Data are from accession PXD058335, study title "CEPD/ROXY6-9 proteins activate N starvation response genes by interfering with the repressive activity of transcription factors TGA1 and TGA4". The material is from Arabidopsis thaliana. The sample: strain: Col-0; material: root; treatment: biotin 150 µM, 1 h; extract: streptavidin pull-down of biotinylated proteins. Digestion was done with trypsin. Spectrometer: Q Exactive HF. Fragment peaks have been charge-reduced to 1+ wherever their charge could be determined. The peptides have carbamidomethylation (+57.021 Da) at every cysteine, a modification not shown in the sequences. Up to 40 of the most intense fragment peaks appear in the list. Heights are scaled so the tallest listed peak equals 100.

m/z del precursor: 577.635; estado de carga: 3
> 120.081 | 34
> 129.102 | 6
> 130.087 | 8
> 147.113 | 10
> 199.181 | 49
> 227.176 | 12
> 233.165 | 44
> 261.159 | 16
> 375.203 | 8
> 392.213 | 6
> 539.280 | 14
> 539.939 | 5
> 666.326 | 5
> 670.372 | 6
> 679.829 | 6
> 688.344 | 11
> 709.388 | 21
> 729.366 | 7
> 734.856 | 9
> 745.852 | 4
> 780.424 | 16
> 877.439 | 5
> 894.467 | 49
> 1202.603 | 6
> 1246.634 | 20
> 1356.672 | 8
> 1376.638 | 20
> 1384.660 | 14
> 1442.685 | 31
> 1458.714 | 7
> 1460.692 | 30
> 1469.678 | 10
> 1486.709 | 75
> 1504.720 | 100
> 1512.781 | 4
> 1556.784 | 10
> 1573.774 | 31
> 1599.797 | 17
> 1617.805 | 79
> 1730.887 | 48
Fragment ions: no ion series assigned
Peptide call: no confident match
Observed mass: 1729.883 Da